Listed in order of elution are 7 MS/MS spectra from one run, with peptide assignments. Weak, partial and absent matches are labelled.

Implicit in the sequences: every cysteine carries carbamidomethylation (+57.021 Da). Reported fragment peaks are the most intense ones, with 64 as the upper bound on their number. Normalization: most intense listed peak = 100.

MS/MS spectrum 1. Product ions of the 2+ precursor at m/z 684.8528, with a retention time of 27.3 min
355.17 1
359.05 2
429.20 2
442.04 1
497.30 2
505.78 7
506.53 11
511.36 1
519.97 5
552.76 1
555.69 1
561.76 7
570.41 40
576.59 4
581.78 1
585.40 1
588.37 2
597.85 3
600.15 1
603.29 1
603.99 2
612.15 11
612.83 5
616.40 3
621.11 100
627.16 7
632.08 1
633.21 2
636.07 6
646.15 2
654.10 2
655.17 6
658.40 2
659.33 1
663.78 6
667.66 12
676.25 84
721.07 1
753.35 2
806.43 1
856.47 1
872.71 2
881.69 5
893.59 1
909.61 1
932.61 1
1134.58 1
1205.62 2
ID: no reliable match

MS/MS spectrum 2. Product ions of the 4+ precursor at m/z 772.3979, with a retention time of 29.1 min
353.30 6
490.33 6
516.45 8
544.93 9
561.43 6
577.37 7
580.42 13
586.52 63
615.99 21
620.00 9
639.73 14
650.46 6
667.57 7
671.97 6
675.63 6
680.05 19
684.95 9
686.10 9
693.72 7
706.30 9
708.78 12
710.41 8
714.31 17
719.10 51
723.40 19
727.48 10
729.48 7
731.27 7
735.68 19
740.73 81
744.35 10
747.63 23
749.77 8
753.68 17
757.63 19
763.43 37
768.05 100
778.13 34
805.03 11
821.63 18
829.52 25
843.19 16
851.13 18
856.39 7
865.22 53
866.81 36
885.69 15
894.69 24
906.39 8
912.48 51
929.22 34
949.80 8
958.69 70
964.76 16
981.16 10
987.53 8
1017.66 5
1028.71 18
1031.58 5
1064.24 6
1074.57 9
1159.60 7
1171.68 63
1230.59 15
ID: KSHHANSPTAGAAKSSPASKPGSTPSRPSSAK, very strong
Formula: C128H212N44O45; Mass error: -0.9 ppm
Interpreted peaks:
353.30 6 b3
490.33 6 b4
516.45 8 b10(2+)
544.93 9 b11(2+)
561.43 6 b5
577.37 7 ?
580.42 13 b12(2+)
586.52 63 y12(2+)
615.99 21 b13(2+)
620.00 9 y19(3+)
639.73 14 ?
650.46 6 y13(2+)
667.57 7 ?
671.97 6 ?
675.63 6 ?
680.05 19 b14(2+)
684.95 9 ?
686.10 9 ?
693.72 7 ?
706.30 9 ?
708.78 12 ?
710.41 8 ?
714.31 17 ?
719.10 51 ?
723.40 19 b15(2+)
727.48 10 ?
729.48 7 y15(2+)
731.27 7 ?
735.68 19 ?
740.73 81 ?
744.35 10 b7-H2O
747.63 23 ?
749.77 8 ?
753.68 17 b24(3+)
757.63 19 ?
763.43 37 ?
768.05 100 precursor-H2O(4+)
778.13 34 y16(2+)
805.03 11 y26(3+)
821.63 18 y17(2+)
829.52 25 y8
843.19 16 ?
851.13 18 b18(2+)
856.39 7 ?
865.22 53 y18(2+)
866.81 36 y28(3+) or b27(3+)
885.69 15 ?
894.69 24 b19(2+)
906.39 8 ?
912.48 51 y29(3+) or y9-H2O
929.22 34 y19(2+)
949.80 8 ?
958.69 70 b20(2+)
964.76 16 y20(2+)
981.16 10 ?
987.53 8 ?
1017.66 5 y10
1028.71 18 y22(2+)
1031.58 5 b10
1064.24 6 y23(2+)
1074.57 9 y11
1159.60 7 b12
1171.68 63 y12
1230.59 15 b13

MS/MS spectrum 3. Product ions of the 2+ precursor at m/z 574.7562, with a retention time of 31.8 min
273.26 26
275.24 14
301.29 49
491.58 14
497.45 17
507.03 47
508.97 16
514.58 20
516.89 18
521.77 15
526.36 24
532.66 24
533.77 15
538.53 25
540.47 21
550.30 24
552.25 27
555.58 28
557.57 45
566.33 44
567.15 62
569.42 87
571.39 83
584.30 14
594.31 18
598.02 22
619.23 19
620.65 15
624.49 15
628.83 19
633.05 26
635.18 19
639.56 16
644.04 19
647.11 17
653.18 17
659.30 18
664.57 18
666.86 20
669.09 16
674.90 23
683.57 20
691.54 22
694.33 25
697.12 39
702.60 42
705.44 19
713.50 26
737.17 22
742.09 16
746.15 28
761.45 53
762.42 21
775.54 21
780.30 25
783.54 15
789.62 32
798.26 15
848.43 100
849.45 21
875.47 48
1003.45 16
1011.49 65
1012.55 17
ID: HYSPVECEK, strong
Formula: C49H73N13O17S; Mass error: +0.9 ppm
Interpreted peaks:
273.26 26 a2
275.24 14 ?
301.29 49 b2
491.58 14 ?
497.45 17 ?
507.03 47 ?
508.97 16 ?
514.58 20 ?
516.89 18 ?
521.77 15 ?
526.36 24 ?
532.66 24 ?
533.77 15 ?
538.53 25 ?
540.47 21 ?
550.30 24 ?
552.25 27 ?
555.58 28 ?
557.57 45 ?
566.33 44 ?
567.15 62 ?
569.42 87 ?
571.39 83 ?
584.30 14 b5
594.31 18 ?
598.02 22 ?
619.23 19 ?
620.65 15 ?
624.49 15 ?
628.83 19 ?
633.05 26 ?
635.18 19 ?
639.56 16 ?
644.04 19 ?
647.11 17 ?
653.18 17 ?
659.30 18 ?
664.57 18 ?
666.86 20 ?
669.09 16 ?
674.90 23 ?
683.57 20 ?
691.54 22 ?
694.33 25 ?
697.12 39 ?
702.60 42 ?
705.44 19 ?
713.50 26 b6
737.17 22 ?
742.09 16 ?
746.15 28 ?
761.45 53 y6
762.42 21 y6+i
775.54 21 ?
780.30 25 ?
783.54 15 ?
789.62 32 ?
798.26 15 ?
848.43 100 y7
849.45 21 y7+i
875.47 48 ?
1003.45 16 ?
1011.49 65 y8
1012.55 17 y8+i

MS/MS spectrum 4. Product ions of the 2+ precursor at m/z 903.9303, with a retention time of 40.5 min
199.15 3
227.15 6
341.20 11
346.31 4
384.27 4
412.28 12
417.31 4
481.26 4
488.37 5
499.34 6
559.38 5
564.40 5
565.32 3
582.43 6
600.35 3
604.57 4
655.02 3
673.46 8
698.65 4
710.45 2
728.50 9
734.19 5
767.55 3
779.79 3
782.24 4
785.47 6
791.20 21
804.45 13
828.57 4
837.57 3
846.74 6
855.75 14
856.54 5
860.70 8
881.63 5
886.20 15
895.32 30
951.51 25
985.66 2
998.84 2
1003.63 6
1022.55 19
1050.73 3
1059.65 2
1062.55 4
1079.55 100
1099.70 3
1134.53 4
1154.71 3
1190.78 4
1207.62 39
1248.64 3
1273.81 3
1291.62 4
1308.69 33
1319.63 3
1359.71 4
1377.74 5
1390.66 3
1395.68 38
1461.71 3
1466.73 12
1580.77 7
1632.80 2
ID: no reliable match

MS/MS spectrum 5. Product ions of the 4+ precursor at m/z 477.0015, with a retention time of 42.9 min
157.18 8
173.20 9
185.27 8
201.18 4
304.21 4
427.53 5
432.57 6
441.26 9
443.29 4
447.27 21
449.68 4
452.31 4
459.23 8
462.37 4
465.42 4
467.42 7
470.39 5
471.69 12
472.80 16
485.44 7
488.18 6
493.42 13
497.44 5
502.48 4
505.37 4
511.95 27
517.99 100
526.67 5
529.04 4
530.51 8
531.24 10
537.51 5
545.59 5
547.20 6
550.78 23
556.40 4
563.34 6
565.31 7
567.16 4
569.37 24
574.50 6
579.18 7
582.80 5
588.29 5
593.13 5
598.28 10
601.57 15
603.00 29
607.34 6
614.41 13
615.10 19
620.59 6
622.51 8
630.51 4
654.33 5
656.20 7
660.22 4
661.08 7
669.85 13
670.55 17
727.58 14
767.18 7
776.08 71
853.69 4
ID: LAAVPDHTDVSLRPEER, very strong
Formula: C81H133N25O28; Mass error: +0.9 ppm
Interpreted peaks:
157.18 8 a2 or y1-H2O
173.20 9 ?
185.27 8 b2
201.18 4 ?
304.21 4 y2
427.53 5 ?
432.57 6 ?
441.26 9 ?
443.29 4 ?
447.27 21 y11(3+)
449.68 4 ?
452.31 4 b5
459.23 8 ?
462.37 4 ?
465.42 4 ?
467.42 7 ?
470.39 5 ?
471.69 12 ?
472.80 16 precursor-H2O(4+)
485.44 7 ?
488.18 6 ?
493.42 13 y8(2+)
497.44 5 ?
502.48 4 ?
505.37 4 ?
511.95 27 ?
517.99 100 y13(3+)
526.67 5 ?
529.04 4 ?
530.51 8 ?
531.24 10 ?
537.51 5 ?
545.59 5 ?
547.20 6 ?
550.78 23 y9(2+) or y14(3+)
556.40 4 ?
563.34 6 ?
565.31 7 ?
567.16 4 ?
569.37 24 ?
574.50 6 ?
579.18 7 ?
582.80 5 ?
588.29 5 ?
593.13 5 ?
598.28 10 y16(3+)
601.57 15 y10(2+) or b12-H2O(2+)
603.00 29 ?
607.34 6 ?
614.41 13 ?
615.10 19 ?
620.59 6 ?
622.51 8 ?
630.51 4 ?
654.33 5 ?
656.20 7 ?
660.22 4 ?
661.08 7 ?
669.85 13 y11(2+)
670.55 17 ?
727.58 14 y12(2+)
767.18 7 ?
776.08 71 y13(2+)
853.69 4 ?

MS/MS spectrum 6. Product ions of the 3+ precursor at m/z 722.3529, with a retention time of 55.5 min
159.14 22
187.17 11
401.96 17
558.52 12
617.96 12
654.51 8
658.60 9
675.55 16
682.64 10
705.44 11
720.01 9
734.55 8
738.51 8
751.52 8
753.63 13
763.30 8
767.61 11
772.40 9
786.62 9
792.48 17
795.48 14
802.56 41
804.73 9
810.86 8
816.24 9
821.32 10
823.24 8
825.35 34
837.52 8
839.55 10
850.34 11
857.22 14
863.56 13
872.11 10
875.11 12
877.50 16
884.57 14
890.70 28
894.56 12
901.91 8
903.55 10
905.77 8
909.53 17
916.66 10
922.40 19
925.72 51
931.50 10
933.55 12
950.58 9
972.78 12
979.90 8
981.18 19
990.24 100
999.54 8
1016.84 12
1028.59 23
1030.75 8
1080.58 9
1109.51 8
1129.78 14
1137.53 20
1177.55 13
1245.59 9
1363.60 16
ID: SVEAECTRGFPEPFLAQAR, very strong
Formula: C94H145N27O30S; Mass error: -0.1 ppm
Interpreted peaks:
159.14 22 a2
187.17 11 b2
401.96 17 y7(2+)
558.52 12 ?
617.96 12 b11(2+)
654.51 8 ?
658.60 9 ?
675.55 16 ?
682.64 10 b12(2+)
705.44 11 y6
720.01 9 ?
734.55 8 ?
738.51 8 ?
751.52 8 ?
753.63 13 ?
763.30 8 ?
767.61 11 ?
772.40 9 ?
786.62 9 ?
792.48 17 ?
795.48 14 b14-H2O(2+)
802.56 41 y7
804.73 9 b14(2+)
810.86 8 ?
816.24 9 ?
821.32 10 ?
823.24 8 ?
825.35 34 y14(2+)
837.52 8 ?
839.55 10 ?
850.34 11 ?
857.22 14 ?
863.56 13 ?
872.11 10 ?
875.11 12 ?
877.50 16 ?
884.57 14 ?
890.70 28 ?
894.56 12 ?
901.91 8 ?
903.55 10 ?
905.77 8 ?
909.53 17 ?
916.66 10 y16-H2O(2+)
922.40 19 ?
925.72 51 y16(2+)
931.50 10 y8
933.55 12 b8
950.58 9 ?
972.78 12 ?
979.90 8 ?
981.18 19 y17-H2O(2+)
990.24 100 y17(2+)
999.54 8 ?
1016.84 12 ?
1028.59 23 y9
1030.75 8 y18-H2O(2+)
1080.58 9 ?
1109.51 8 a10
1129.78 14 ?
1137.53 20 b10
1177.55 13 ?
1245.59 9 ?
1363.60 16 b12

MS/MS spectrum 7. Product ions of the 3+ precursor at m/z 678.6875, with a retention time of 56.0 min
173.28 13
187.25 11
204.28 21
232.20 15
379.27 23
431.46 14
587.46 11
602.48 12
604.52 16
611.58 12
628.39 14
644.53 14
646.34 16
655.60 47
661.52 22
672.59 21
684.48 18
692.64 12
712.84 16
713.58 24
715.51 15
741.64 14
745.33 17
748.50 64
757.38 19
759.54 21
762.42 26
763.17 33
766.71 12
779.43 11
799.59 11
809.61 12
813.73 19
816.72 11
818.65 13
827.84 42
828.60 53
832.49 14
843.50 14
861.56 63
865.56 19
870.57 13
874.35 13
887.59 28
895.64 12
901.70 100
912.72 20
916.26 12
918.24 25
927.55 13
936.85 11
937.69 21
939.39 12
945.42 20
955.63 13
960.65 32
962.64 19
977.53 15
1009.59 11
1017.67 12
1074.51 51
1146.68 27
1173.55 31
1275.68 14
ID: AKDDSELEGEVISCLKLK, strong
Formula: C86H148N22O32S; Mass error: +2.7 ppm
Interpreted peaks:
173.28 13 ?
187.25 11 ?
204.28 21 ?
232.20 15 ?
379.27 23 ?
431.46 14 y7(2+)
587.46 11 b11(2+)
602.48 12 ?
604.52 16 ?
611.58 12 ?
628.39 14 b6-H2O
644.53 14 ?
646.34 16 b6
655.60 47 ?
661.52 22 y5
672.59 21 ?
684.48 18 ?
692.64 12 ?
712.84 16 ?
713.58 24 ?
715.51 15 ?
741.64 14 ?
745.33 17 ?
748.50 64 y6
757.38 19 ?
759.54 21 y13(2+) or b7
762.42 26 ?
763.17 33 ?
766.71 12 ?
779.43 11 ?
799.59 11 ?
809.61 12 ?
813.73 19 ?
816.72 11 ?
818.65 13 ?
827.84 42 ?
828.60 53 ?
832.49 14 ?
843.50 14 ?
861.56 63 y7
865.56 19 ?
870.57 13 ?
874.35 13 ?
887.59 28 ?
895.64 12 ?
901.70 100 ?
912.72 20 ?
916.26 12 ?
918.24 25 y16(2+)
927.55 13 ?
936.85 11 ?
937.69 21 ?
939.39 12 ?
945.42 20 b9
955.63 13 ?
960.65 32 y8
962.64 19 ?
977.53 15 ?
1009.59 11 ?
1017.67 12 ?
1074.51 51 b10
1146.68 27 y10
1173.55 31 b11
1275.68 14 y11

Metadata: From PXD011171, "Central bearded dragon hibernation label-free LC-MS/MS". Organism: Pogona vitticeps. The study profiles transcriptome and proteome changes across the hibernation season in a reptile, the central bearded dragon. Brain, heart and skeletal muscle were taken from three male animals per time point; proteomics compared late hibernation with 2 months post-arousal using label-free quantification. Proteolysis was carried out with trypsin. The data come from Orbitrap Fusion Lumos. Low-resolution MS/MS; allow 0.5 m/z on fragment masses.